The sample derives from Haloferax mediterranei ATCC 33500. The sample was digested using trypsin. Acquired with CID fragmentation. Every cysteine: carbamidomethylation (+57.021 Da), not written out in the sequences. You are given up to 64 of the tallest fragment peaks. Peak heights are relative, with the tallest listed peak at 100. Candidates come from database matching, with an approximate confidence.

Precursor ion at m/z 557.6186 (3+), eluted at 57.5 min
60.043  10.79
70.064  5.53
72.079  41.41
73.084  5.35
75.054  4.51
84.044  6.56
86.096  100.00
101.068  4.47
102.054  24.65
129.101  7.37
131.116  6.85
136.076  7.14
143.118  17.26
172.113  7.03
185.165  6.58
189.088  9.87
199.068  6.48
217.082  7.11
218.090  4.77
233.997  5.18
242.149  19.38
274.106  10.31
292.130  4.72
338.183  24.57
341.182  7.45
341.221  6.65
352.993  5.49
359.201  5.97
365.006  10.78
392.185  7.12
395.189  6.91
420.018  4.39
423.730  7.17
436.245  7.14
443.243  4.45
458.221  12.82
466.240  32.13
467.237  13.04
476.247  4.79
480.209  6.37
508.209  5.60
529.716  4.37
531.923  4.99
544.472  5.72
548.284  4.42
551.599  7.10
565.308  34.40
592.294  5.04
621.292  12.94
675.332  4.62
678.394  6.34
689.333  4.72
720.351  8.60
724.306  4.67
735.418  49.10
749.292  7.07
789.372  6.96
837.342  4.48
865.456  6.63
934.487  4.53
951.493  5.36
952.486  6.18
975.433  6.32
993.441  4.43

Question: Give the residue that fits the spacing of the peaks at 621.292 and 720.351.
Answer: The interval measures 99.059 and matches valine (V), residue mass 99.068.

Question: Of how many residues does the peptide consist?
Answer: Peptide length = 14 residues.

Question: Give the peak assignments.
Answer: 338.183 -> y2 +YR, 466.240 -> y3 +Q, 565.308 -> y4 +V, 678.394 -> y5 +I, 735.418 -> y6 +G, 951.493 -> y8 +SE, 476.247 -> y8^2+, 242.149 -> b2 +LQ, 458.221 -> b4 +SE, 621.292 -> b5 +Y, 720.351 -> b6 +V, 993.441 -> b9 +SEG, 548.284 -> y4-NH3, 423.730 -> y7-H2O^2+, 467.237 -> y8-H2O^2+, 789.372 -> b7-H2O, 975.433 -> b9-H2O, 189.088 -> int. SE-CO, 217.082 -> int. SE, 292.130 -> int. QY, 341.221 -> int. IVQ, 72.079 -> immonium V, 84.044 -> immonium E-H2O, 86.096 -> immonium L/I, 102.054 -> immonium E, 136.076 -> immonium Y, 73.084 -> immonium V isotope

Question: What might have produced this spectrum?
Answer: LQSEYVSEGIVQYR
Posterior probability: 99%